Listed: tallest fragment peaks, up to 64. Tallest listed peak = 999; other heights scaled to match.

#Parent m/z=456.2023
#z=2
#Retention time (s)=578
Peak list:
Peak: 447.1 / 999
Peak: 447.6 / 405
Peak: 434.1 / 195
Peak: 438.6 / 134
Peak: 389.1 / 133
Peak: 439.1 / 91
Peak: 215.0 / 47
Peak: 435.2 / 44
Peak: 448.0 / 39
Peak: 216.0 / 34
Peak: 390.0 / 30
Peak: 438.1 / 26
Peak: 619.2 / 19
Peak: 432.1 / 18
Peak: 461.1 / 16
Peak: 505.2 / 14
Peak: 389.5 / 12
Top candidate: EYNAPCSK [favoured]
Neutral mass: 910.390 Da
Fragment ions:
- 447.1: p-18^2
- 434.1: y4
- 389.1: b3-18
- 435.2: y4+i
- 461.1: b4-17

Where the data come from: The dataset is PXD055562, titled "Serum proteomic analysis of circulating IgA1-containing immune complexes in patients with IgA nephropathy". The sample was obtained from Homo sapiens. Protein digestion was performed with trypsin. The measurements used LTQ Orbitrap Velos as the mass spectrometer and CID for fragmentation. Fragment tolerance: 0.5 m/z.